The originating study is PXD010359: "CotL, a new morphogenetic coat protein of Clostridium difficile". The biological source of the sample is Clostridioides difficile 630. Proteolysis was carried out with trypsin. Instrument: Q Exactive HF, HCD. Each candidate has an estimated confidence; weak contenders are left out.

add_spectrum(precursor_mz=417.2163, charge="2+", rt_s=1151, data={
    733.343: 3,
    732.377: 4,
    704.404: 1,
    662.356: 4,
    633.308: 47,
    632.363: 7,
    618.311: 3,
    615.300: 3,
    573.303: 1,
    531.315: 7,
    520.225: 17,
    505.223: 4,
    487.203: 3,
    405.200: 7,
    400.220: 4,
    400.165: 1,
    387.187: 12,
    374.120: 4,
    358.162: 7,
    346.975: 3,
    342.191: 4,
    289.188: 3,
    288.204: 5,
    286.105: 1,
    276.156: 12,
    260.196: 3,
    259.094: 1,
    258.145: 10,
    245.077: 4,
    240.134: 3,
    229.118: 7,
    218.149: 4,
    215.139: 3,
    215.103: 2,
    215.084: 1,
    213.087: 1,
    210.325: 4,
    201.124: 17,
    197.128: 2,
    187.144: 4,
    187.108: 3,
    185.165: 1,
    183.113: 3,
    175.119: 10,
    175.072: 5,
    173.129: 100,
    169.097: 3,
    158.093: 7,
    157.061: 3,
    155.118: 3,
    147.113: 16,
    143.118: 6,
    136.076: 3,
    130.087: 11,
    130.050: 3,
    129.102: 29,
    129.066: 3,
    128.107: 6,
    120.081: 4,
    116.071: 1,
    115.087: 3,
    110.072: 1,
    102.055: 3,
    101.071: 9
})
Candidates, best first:
1. TVIDEEK	99%
Mods: none
Elemental formula: C35H60N8O15
Calculated mass: 832.4178 Da
Error: +0.3 ppm
Explained intensity: 68%
Bond coverage: 6 of 6
Protein match: uroporphyrinogen-III C-methyltransferase (cobA + hemD, Q180R8)
Stretches of unproven order: none
Annotated peaks: 102.055 Imm-E | 129.102 y1-H2O | 130.087 y1-NH3 | 147.113 y1 | 173.129 a2 | 183.113 b2-H2O | 201.124 b2 | 229.118 int(ID) | 245.077 int(DE) | 258.145 y2-H2O | 259.094 int(EE) | 276.156 y2 | 358.162 int(IDE) | 374.120 int(DEE) | 387.187 y3-H2O | 405.200 y3 | 487.203 int(IDEE) | 520.225 y4 | 615.300 y5-H2O | 633.308 y5 | 732.377 y6